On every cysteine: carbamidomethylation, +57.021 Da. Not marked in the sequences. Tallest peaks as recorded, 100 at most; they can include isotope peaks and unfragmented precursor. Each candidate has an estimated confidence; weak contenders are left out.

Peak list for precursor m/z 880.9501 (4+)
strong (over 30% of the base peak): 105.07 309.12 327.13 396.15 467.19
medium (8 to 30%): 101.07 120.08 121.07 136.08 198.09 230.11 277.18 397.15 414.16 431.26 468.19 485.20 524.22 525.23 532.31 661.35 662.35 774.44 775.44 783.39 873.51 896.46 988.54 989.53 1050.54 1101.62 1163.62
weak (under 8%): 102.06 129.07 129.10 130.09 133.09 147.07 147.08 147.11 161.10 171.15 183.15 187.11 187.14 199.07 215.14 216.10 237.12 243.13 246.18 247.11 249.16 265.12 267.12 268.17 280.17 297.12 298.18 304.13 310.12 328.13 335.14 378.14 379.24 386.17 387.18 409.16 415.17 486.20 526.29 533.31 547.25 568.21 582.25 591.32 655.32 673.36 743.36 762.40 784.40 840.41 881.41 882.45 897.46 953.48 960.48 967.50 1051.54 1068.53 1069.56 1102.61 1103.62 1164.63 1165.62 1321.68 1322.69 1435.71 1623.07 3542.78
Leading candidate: [Gln->pyro-Glu]-QSQSAPLSVEEQIATIYTGVNGYLDVLETGQVK, probability 99%
Theoretical neutral mass: 3519.7621 Da
Mass error: +2.6 ppm
Explained intensity: 60%
Cleavages seen: 14 of 32
Order taken from the database: Q1-S2, L7-Y23, G30-Q31
Peak labels: 396.15 b4-H2O+, 467.19 b5-H2O+, 327.13 b3+, 309.12 b3-H2O+, 774.44 y7+, 136.08 Imm-Y, 397.15 b4-H2O+ iso1, 661.35 y6+, 988.54 y9+, 1101.62 y10+, 414.16 b4+, 468.19 b5-H2O+ iso1, 431.26 y4+, 532.31 y5+, 485.20 b5+, 198.09 SQ-H2O internal, 662.35 y6+ iso1, 101.07 Imm-Q, 873.51 y8+, 129.10 y1-H2O+, 246.18 y2+, 215.14 TI internal, 310.12 b3-H2O+ iso1, 147.11 y1+, 335.14 NGY internal, 199.07 b2+, 526.29 PLSVE internal, 130.09 y1-NH3+, 298.18 PLS internal, 486.20 b5+ iso1, 386.17 a4+, 216.10 SQ internal, 187.11 SV internal, 415.17 b4+ iso1, 280.17 PLS-H2O internal, 265.12 YT internal, 102.06 Imm-E, 243.13 LE internal, 237.12 YT-CO internal, 582.25 b6+, 187.14 TI-CO internal, 328.13 b3+ iso1, 247.11 YT-H2O internal

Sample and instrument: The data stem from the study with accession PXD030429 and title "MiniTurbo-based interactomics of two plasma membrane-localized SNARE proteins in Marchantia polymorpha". Sample organism: Marchantia polymorpha. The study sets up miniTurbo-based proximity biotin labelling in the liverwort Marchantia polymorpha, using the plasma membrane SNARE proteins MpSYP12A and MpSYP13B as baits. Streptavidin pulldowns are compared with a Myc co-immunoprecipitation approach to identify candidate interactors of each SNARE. Protein cleavage by trypsin. Instrument = Q Exactive; fragmentation = HCD.